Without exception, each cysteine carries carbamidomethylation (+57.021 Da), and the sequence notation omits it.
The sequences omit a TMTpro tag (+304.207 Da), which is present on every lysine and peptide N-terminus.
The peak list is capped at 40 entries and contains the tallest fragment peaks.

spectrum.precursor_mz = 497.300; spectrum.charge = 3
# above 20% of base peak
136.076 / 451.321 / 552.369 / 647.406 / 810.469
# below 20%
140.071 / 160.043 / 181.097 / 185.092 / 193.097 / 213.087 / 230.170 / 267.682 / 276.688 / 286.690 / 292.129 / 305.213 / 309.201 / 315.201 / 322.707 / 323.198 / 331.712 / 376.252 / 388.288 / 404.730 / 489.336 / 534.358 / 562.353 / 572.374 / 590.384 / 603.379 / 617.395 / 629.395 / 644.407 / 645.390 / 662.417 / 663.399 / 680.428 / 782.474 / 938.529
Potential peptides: {"ALTGYQTK": "almost certain"}
Molecular formula: C55[13C]14H114N12[15N]4O19; Share of listed intensity explained: 81%; Species: Mus musculus; Residues whose order the peaks leave open: none
Peak annotations: 451.321 y1, 552.369 y2, 276.688 y2^2+, 680.428 y3, 376.252 b1, 489.336 b2, 590.384 b3, 647.406 b4, 810.469 b5, 938.529 b6, 534.358 y2-18, 267.682 y2-18^2+, 662.417 y3-18, 663.399 y3-17, 331.712 y3-18^2+, 572.374 b3-18, 629.395 b4-18, 782.474 a5, 292.129 internal-YQ, 136.076 immonium Y, 305.213 tag ion

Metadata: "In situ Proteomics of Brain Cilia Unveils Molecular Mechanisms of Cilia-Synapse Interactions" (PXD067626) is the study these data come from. This sample is of Mus musculus origin. Conditions of this sample: extract: streptavidin-enriched biotinylated proteins; fraction: fraction 8. Digestion was done with trypsin. Ions fragmented via HCD.